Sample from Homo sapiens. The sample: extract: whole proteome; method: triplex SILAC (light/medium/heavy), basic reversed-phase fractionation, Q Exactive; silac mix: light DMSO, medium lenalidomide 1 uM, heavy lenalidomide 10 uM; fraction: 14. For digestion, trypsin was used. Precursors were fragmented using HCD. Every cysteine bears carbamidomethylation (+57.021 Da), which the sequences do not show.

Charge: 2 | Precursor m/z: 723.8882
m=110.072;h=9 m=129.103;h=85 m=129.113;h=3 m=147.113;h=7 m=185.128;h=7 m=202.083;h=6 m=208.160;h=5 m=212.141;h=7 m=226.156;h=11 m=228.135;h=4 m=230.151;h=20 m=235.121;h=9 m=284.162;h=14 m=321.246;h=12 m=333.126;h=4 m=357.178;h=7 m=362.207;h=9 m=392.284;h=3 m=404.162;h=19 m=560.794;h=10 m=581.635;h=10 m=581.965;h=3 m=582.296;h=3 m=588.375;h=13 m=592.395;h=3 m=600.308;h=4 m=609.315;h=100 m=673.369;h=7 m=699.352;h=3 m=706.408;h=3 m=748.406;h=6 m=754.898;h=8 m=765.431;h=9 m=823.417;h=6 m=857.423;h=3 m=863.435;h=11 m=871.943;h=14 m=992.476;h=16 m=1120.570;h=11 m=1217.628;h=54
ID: TKPKEDCLLGSAK
Match confidence: 0.99
Modifications: only the fixed ones
Elemental formula: C61H107N17O21S
Theoretical neutral mass: 1445.7548 Da
Explained intensity: 69%
Species: Homo sapiens
Order not fixed by the main ion series: G10-A12
Peak annotations:
129.103,y1-H2O
147.113,y1
212.141,b2-H2O
226.156,int. KP
230.151,b2
362.207,y4
560.794,y10²⁺
588.375,y6
600.308,y11-H2O²⁺
609.315,y11²⁺
673.369,y12²⁺
748.406,y7
863.435,y8
992.476,y9
1120.570,y10
1217.628,y11